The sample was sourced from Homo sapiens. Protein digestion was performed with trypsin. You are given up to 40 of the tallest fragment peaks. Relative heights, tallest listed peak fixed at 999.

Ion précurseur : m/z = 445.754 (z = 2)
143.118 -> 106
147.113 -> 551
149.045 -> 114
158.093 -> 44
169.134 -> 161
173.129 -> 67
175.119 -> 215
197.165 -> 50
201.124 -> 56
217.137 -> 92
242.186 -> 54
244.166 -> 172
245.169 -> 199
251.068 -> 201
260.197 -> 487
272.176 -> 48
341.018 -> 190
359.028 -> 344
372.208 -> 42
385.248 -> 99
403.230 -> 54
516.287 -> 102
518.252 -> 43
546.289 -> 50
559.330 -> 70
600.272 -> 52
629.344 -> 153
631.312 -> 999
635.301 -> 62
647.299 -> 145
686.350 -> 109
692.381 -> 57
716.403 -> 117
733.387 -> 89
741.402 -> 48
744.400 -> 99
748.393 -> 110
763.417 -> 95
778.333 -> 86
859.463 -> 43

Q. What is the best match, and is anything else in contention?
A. K(+14.02)LEMDLK [90%]

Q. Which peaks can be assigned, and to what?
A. 147.11: y1 | 242.19: y2-18 | 260.20: y2 | 385.25: b3 | 516.29: b4 | 631.31: b5 | 635.30: y5 | 716.40: a6 | 744.40: b6 | 748.39: y6

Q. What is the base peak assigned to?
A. m/z 631.312 is assigned as b5, that is, the first 5 residues (KLEMD), charge 1+.

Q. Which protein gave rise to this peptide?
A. Myosin-9 (MYH9, P35579), residues 1614 to 1620.

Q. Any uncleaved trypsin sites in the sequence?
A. No.

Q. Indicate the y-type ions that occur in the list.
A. y1, y2, y5 and y6.